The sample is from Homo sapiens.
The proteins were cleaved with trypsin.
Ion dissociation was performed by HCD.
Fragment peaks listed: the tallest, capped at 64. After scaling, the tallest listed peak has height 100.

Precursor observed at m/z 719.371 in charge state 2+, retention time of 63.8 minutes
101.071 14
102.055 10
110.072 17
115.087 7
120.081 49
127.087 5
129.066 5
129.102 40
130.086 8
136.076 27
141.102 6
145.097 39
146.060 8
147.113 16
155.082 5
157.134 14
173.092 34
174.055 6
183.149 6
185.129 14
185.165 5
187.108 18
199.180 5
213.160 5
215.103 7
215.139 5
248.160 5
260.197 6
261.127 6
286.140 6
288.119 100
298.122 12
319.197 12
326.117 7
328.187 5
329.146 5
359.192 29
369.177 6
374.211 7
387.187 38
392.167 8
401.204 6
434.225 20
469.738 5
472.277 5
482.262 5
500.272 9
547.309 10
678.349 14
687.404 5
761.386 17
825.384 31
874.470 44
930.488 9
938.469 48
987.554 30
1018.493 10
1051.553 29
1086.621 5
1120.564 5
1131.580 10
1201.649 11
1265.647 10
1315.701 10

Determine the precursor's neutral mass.
With 1.00728 as the proton mass, (m/z − 1.00728) × 2 = 1436.727 Da.

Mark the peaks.
129.102  y1-18
130.086  y1-17
145.097  a2
147.113  y1
155.082  b2-18
173.092  b2
185.165  int VI-28
187.108  int DV-28
213.160  int VI
215.103  int DV
248.160  y2
261.127  int IM(ox)
286.140  int ADV
288.119  b3
319.197  y3
328.187  int DVI
359.192  a4
369.177  b4-18
374.211  int IIM(ox)
387.187  b4
392.167  int IM(ox)M
401.204  int LDAT
434.225  y4
469.738  y8^2
472.277  a5
482.262  b5-18
500.272  b5
547.309  y5
678.349  y6
761.386  y7-64
825.384  y7
874.470  y8-64
938.469  y8
987.554  y9-64
1051.553  y9
1086.621  y10-64
1201.649  y11-64
1265.647  y11

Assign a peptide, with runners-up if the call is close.
TADVIIM(ox)MLDATK
Conf.: high, 98%

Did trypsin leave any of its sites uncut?
No site was missed.

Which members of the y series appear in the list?
y1, y2, y3, y4, y5, y6, y7, y8, y9 and y11.

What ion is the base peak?
The annotation at m/z 288.119 is b3, which stands for the first 3 residues (TAD), charge 1+.

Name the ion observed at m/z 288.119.
Assignment for m/z 288.119: b3, i.e. the first 3 residues (TAD), charge 1+.